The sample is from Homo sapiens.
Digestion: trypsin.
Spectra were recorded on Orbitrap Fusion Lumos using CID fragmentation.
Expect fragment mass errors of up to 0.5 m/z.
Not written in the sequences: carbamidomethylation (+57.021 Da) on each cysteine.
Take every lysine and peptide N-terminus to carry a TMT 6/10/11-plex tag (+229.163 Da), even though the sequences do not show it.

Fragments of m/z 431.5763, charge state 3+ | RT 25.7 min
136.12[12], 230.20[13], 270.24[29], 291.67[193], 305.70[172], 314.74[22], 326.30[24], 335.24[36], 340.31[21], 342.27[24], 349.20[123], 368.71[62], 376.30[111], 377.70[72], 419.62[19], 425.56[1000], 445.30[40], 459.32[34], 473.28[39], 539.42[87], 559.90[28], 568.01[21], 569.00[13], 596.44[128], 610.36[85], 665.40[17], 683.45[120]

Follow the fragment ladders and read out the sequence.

For precursor m/z 431.5763 and charge 3+: neutral mass 1291.707 Da.

y series, C-terminal residue first, counted from water plus a proton (19.018):
y1 376.30: +357.28 = K(+229.16)
y2 539.42: +163.12 = Y
y3 596.44: +57.02 = G
y4 683.45: +87.01 = S
From the last y ion to the whole peptide (MH+): 609.26 = a gap that this step does not resolve

From a start of one proton (1.007), the b ions read from the N-terminal end:
b2 473.28: +472.27 = a gap that could be D + Q, or E + N, or G + W, or R + S, after taking off the terminal +229.16
b3 610.36: +137.08 = H

So far the sequence reads {472.27}HSGYK, with masses in place of the unread parts.

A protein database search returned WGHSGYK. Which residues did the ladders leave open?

Gap 472.27 -> (tmt)-WG (472.264)
Calculated mass 1291.708 Da; observed 1291.707 Da.

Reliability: secure
Fragment annotation: immonium Y = 136.12 | y2++ = 270.24 | b3++ = 305.70 | b4-H2O++ = 340.31 | y4++ = 342.27 | b4++ = 349.20 | b5-H2O++ = 368.71 | y1 = 376.30 | b5++ = 377.70 | precursor-H2O+++ = 425.56 | a2 = 445.30 | b6++ = 459.32 | b2 = 473.28 | y2 = 539.42 | y3 = 596.44 | b3 = 610.36 | y4 = 683.45